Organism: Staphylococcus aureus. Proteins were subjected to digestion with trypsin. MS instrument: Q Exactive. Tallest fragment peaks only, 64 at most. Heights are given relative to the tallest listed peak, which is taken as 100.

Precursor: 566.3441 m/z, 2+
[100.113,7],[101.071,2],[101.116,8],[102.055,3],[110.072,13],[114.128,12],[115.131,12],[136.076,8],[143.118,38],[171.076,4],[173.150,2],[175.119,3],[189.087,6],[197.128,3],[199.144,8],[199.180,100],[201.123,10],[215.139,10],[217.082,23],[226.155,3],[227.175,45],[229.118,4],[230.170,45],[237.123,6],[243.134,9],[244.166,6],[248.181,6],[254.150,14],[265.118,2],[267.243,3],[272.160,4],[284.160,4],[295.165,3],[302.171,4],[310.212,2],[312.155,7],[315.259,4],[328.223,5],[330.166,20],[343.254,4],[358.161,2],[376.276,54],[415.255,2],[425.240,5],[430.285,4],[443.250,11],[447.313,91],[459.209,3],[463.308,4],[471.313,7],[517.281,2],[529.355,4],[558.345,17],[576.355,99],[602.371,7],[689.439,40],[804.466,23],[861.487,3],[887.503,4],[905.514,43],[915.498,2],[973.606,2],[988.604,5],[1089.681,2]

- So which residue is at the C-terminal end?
  Lysine, symbol K.

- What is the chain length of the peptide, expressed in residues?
  The peptide is 8 residues long.

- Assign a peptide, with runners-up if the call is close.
  1. LITDIEAK(tmt) (prob. 99%)

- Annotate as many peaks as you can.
  102.06 -> Imm-E, 189.09 -> internal-TD-CO, 197.13 -> internal-IT-H2O, 199.18 -> a2, 201.12 -> internal-DI-CO, 215.14 -> internal-IT, 217.08 -> internal-TD, 227.18 -> b2, 229.12 -> internal-DI, 230.17 -> tag ion, 243.13 -> internal-IE, 310.21 -> b3-H2O, 312.16 -> internal-ITD-H2O, 328.22 -> b3, 330.17 -> internal-ITD, 358.16 -> internal-DIE, 376.28 -> y1, 415.26 -> a4, 425.24 -> b4-H2O, 430.29 -> y2-NH3, 443.25 -> b4, 447.31 -> y2, 459.21 -> internal-TDIE, 558.35 -> y3-H2O, 576.36 -> y3, 689.44 -> y4, 804.47 -> y5, 887.50 -> y6-H2O, 905.51 -> y6

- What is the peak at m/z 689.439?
  Peak m/z 689.439 -> y4: the last 4 residues (IEAK), charge 1+.

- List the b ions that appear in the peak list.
  b2, b3 and b4.

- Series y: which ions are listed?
  y1, y2, y3, y4, y5 and y6.

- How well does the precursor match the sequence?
  Theory gives m/z 566.3448; the error is then -1.2 ppm.